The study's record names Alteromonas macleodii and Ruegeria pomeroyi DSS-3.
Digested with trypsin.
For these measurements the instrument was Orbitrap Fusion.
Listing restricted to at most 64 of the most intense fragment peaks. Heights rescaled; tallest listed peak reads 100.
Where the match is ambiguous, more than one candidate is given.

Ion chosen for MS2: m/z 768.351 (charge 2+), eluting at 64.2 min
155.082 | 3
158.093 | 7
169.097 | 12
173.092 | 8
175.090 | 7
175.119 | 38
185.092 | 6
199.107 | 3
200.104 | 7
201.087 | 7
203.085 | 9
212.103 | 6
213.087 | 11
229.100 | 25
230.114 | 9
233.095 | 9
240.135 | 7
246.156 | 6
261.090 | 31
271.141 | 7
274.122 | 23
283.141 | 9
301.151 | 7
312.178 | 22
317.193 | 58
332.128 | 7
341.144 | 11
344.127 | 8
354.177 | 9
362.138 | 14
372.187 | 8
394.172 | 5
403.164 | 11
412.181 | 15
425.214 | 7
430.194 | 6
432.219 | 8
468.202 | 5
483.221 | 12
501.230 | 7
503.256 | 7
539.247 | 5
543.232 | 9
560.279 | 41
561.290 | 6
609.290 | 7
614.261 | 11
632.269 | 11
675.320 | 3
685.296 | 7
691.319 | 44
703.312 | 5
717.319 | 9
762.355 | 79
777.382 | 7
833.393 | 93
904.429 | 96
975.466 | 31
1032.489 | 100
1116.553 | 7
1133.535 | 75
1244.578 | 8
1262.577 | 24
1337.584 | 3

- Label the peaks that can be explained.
  175.12 = y1 +R | 246.16 = y2 +A | 317.19 = y3 +A | 432.22 = y4 +D | 503.26 = y5 +A | 560.28 = y6 +G | 691.32 = y7 +M | 762.36 = y8 +A | 833.39 = y9 +A | 904.43 = y10 +A | 975.47 = y11 +A | 1032.49 = y12 +G | 1133.54 = y13 +T | 1262.58 = y14 +E | 274.12 = b3 +AAM | 403.16 = b4 +E | 632.27 = b7 +TGA | 703.31 = b8 +A | 158.09 = y1-NH3 | 1244.58 = y14-H2O | 614.26 = b7-H2O | 685.30 = b8-H2O | 175.09 = int AM-CO | 200.10 = int GAA | 203.09 = int AM | 212.10 = int TGA-H2O | 230.11 = int TGA | 233.10 = int ME-CO | 261.09 = int ME | 271.14 = int GAAA | 301.15 = int TGAA | 332.13 = int AME | 344.13 = int MET-H2O | 362.14 = int MET

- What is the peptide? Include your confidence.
  AAMETGAAAAMGADAAR
Reliability: 99%
Runners-up: nothing close

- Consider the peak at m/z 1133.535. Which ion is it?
  m/z 1133.535 corresponds to y13, i.e. the last 13 residues (TGAAAAMGADAAR), charge 1+.

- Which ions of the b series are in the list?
  b3, b4, b7 and b8.